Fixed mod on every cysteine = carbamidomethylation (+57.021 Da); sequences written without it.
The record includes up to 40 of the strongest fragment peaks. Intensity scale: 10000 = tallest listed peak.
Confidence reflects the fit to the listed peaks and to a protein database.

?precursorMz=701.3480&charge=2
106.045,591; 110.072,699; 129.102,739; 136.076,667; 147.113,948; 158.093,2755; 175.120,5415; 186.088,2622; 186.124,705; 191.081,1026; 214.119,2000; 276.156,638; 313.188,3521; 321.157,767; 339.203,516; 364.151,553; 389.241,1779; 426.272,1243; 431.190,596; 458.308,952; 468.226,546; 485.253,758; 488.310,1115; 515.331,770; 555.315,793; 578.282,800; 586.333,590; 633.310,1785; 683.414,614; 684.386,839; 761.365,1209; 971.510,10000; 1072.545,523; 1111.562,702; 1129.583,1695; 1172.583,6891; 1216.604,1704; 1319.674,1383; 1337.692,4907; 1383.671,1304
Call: NASGTPLQGTYHR, 99%
Chemical formula: C59H92N20O20
Calculated monoisotopic mass: 1400.6797 Da
Bonds covered: 7 of 12
Protein match: C4-dicarboxylate ABC transporter (SRIMR7_07805, A0ABY3YVT0)
Protein's organism: Streptomyces rimosus
Residues the ladder does not order: N1-A2, P6-L7, G9-H12
Labelled peaks:
y1: 175.120
y5: 633.310
y6: 761.365
y8: 971.510
y9: 1072.545
y10: 1129.583
y11: 1216.604
b2: 186.088
b5: 431.190
y10-H2O: 1111.562
a2: 158.093
int(PLQ): 339.203
imm. H: 110.072
imm. Y: 136.076

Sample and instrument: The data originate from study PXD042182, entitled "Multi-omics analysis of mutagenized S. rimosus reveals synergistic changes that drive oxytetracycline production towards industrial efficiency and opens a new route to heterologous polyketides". The sample was obtained from Streptomyces rimosus subsp. rimosus. Sample conditions: material: cells. Protease: trypsin. MS/MS acquired on Q Exactive HF. Processing: isotope clusters collapsed and converted to charge 1; other peaks left as measured.